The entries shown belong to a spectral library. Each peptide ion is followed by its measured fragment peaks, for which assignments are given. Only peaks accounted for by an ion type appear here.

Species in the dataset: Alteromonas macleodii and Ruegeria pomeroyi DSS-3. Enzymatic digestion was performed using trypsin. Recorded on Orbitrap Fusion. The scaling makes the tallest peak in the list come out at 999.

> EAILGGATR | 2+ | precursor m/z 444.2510
158.092[49] y1-17;
171.113[32] LG internal;
173.092[171] a2;
175.119[223] y1;
183.076[96] b2-18;
199.180[61] IL-28 internal;
201.087[324] b2;
227.175[23] IL internal;
228.134[23] LGG internal;
259.140[64] y2-17;
276.167[30] y2;
296.160[54] b3-18;
314.171[88] b3;
404.225[137] y4;
461.246[999] y5;
557.305[22] y6-17;
574.331[639] y6;
687.414[124] y7
Probability: 99%

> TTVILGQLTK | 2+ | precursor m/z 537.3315
173.128[191] TV-28 internal;
175.107[429] a2;
185.092[772] b2-18;
185.165[280] VI-28 internal;
186.085[153] GQ internal;
201.123[182] TV internal;
203.102[492] b2;
213.159[166] VI internal;
248.160[257] y2;
284.160[828] b3-18;
299.170[395] LGQ internal;
302.170[261] b3;
361.243[224] y3;
412.256[184] ILGQ internal;
546.324[813] y5;
659.407[999] y6;
772.491[810] y7;
871.559[520] y8
Probability: 99%

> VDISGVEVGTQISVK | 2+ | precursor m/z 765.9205
157.097[94] GV internal;
183.112[95] IS-18 internal;
187.107[217] a2;
201.123[416] IS internal;
215.102[500] b2;
229.118[139] DI internal;
244.129[220] SGV internal;
258.143[116] ISG internal;
287.134[112] GTQ internal;
316.150[159] DIS internal;
328.188[224] b3;
333.212[431] y3;
343.197[110] TQI internal;
373.170[285] DISG internal;
415.218[139] b4;
444.247[188] a5;
446.298[247] y4;
454.227[165] b5-18;
472.239[348] b5;
571.306[117] b6;
574.356[125] y5;
675.404[158] y6;
732.424[851] y7;
831.492[606] y8;
942.526[159] y9-18;
960.536[999] y9;
1116.623[553] y11;
1185.631[91] y12-18;
1203.653[669] y12
Probability: 99%

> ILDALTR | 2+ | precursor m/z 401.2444
158.092[36] y1-17;
159.076[13] DA-28 internal;
175.119[152] y1;
187.071[31] DA internal;
187.144[13] LT-28 internal;
199.180[457] a2;
201.123[17] LD-28 internal;
215.139[19] LT internal;
227.175[82] b2;
229.118[36] LD internal;
259.140[121] y2-17;
276.166[45] y2;
300.155[66] LDA internal;
342.202[29] b3;
372.223[34] y3-17;
389.250[64] y3;
443.260[15] y4-17;
460.287[454] y4;
557.304[25] y5-18;
558.289[41] y5-17;
575.313[999] y5;
670.387[11] y6-18;
688.397[406] y6
Probability: 99%

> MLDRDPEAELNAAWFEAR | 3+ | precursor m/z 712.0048
158.092[186] y1-17;
159.091[499] imm W;
175.119[666] y1;
186.087[191] NA internal;
217.136[284] a2;
228.134[241] LN internal;
246.156[515] y2;
522.268[611] y4;
631.285[289] b5;
678.316[198] b12(2+);
708.345[984] y5;
779.382[817] y6;
850.423[485] y7;
857.380[421] b7;
928.418[351] b8;
964.461[674] y8;
1057.461[999] b9
Probability: 99%

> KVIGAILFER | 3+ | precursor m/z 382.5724
158.092[271] y1-17;
175.119[711] y1;
242.150[105] IGA internal;
249.123[107] FE-28 internal;
270.180[66] VIG internal;
277.119[72] FE internal;
287.134[99] y2-17;
304.161[257] y2;
355.232[112] IGAI internal;
434.202[67] y3-17;
441.318[192] a5;
451.229[999] y3;
469.312[517] b5;
554.402[109] a6;
564.313[583] y4;
582.399[232] b6
Probability: 99%